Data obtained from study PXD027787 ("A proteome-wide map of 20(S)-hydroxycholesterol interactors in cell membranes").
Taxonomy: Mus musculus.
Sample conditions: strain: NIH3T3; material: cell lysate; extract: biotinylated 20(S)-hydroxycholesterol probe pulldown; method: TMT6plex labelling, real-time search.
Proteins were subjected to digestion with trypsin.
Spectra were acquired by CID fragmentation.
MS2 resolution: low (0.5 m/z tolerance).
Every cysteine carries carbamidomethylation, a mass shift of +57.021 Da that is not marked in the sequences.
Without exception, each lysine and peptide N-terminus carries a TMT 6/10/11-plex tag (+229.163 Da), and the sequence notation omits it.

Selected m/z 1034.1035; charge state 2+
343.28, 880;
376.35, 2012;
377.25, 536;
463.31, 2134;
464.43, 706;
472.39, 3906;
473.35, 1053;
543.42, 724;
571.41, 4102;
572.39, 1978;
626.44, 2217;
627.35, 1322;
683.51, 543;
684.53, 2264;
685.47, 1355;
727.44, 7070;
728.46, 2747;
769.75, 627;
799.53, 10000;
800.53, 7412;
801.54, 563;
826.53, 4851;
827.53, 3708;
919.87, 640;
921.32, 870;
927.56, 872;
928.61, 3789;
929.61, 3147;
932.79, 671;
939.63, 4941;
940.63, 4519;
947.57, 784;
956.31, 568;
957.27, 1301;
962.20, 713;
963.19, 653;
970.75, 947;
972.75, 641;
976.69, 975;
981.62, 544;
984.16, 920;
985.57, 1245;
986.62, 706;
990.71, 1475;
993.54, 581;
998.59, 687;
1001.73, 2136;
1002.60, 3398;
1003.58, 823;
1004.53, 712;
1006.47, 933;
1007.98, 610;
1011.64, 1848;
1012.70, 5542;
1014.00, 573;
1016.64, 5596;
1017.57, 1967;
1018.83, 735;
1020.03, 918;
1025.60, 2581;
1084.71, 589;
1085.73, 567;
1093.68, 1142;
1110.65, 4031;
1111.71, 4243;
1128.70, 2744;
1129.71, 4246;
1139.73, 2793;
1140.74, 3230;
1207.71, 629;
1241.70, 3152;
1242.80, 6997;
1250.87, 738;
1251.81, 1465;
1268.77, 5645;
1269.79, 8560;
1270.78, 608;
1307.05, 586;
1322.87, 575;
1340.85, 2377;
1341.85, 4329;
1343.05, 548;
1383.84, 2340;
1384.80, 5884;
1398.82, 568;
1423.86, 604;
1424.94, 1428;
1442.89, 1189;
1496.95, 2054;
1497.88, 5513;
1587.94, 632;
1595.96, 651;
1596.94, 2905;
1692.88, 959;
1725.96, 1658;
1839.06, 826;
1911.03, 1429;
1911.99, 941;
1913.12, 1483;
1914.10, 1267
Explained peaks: y1 376.35 | y2 463.31 | y3 626.44 | y4 727.44 | y5 826.53 | y6 939.63 | y8 1139.73 | y9 1268.77 | y10 1383.84 | y11 1496.95 | y12 1595.96 | b1 343.28 | b2 472.39 | b3 571.41 | b4 684.53 | b5 799.53 | b6 928.61 | b8 1128.70 | b9 1241.70 | b10 1340.85 | y9-H2O 1250.87 | y9-NH3 1251.81 | y10-H2O²⁺ 683.51 | b7-H2O 1011.64 | b8-H2O 1110.65 | b10-H2O 1322.87 | b11-H2O 1423.86 | b12-NH3 1587.94 | a3 543.42 | y1 13C 377.25 | y2 13C 464.43 | b2 13C 473.35 | b3 13C 572.39 | y4 13C 728.46
Peptide: LEVIDETVIVTYSK
Confidence in the match: secure
Molecular formula: C89[13C]8H161N17[15N]2O29
Monoisotopic mass: 2066.1917 Da
Precursor error: +0.4 ppm
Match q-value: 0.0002
Protein's organism: Mus musculus
Observed mass: 2066.192 Da